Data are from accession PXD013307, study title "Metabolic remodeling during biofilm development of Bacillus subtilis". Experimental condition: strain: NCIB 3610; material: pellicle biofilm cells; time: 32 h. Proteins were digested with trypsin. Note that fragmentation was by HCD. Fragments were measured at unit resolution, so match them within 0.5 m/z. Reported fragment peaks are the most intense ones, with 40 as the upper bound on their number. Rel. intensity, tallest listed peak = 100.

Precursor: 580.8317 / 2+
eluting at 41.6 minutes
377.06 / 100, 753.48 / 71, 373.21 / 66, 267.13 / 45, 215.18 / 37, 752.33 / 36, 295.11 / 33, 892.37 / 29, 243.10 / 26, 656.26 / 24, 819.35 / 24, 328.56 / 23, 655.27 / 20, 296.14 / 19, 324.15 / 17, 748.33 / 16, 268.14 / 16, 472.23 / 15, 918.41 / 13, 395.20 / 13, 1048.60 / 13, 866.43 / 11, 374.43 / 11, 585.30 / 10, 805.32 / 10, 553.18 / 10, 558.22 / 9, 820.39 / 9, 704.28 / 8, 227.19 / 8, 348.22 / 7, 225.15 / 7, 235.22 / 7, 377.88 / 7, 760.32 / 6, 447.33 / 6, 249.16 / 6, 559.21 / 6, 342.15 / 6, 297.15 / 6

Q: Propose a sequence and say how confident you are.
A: ELVAYIVPEK - 99%

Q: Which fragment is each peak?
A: a2 = 215.18, b2-H2O = 225.15, b2 = 243.10, b3-H2O = 324.15, b3 = 342.15, y3 = 373.21, b4-H2O = 395.20, y4 = 472.23, b5-H2O = 558.22, y5 = 585.30, y6 = 748.33, a7 = 760.32, y7 = 819.35, y7 13C = 820.39, y8 = 918.41

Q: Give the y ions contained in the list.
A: y3, y4, y5, y6, y7 and y8.

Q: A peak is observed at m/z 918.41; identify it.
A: m/z 918.41 is identified as y8, representing the last 8 residues (VAYIVPEK), charge 1+.